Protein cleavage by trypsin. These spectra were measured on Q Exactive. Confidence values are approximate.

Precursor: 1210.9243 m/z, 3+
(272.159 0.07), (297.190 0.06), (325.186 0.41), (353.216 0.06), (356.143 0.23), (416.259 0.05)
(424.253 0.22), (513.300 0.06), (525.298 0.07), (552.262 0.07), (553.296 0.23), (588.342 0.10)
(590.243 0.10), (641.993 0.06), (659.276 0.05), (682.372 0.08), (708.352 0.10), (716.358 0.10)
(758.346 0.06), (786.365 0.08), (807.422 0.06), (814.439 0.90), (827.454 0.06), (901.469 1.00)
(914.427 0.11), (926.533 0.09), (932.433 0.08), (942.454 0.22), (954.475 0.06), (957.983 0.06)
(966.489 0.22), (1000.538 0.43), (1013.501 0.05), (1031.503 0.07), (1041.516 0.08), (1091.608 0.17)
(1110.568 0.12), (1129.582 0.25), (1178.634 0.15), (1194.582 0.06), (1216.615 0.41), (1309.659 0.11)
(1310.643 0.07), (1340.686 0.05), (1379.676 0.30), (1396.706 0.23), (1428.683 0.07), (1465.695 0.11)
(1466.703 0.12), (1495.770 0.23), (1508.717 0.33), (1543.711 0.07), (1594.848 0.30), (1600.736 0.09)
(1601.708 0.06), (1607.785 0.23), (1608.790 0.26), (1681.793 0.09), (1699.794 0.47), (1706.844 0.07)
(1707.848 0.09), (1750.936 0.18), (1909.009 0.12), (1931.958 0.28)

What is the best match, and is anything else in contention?
AYPEEPVGVVC[+57.0215]QVDGVPQVVEYSEVSPETAQLR (confidence 99%)

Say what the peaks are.
y3 (416.26), y5 (588.34), y7 (814.44), y8 (901.47), y9 (1000.54), y10 (1129.58), y11 (1216.62), y12 (1379.68), y13 (1508.72), y14 (1607.79), y15 (1706.84), y17 (1931.96), y17(2+) (966.49), b5 (590.24), b7 (786.37), b9 (942.45), b10 (1041.52), b13 (1428.68), b14 (1543.71), b15 (1600.74), b16 (1699.79), b16-H2O (1681.79), int. VPQ (325.19), int. PVGV (353.22), int. PEE (356.14), int. VPQV (424.25), int. PEEPV (552.26), int. PQVVE (553.30), int. PQVVEY (716.36), y14 iso1 (1608.79), y15 iso1 (1707.85)

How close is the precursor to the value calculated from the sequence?
A theoretical m/z of 1210.9259 puts the error at -1.3 ppm.

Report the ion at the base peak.
The ion y8 accounts for m/z 901.469: the last 8 residues (SPETAQLR), charge 1+.

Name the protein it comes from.
UDP-N-acetylglucosamine pyrophosphorylase 1 like 1 (A0A8C0MGG8), residues 365 to 397; number of other genes with the same peptide: 4.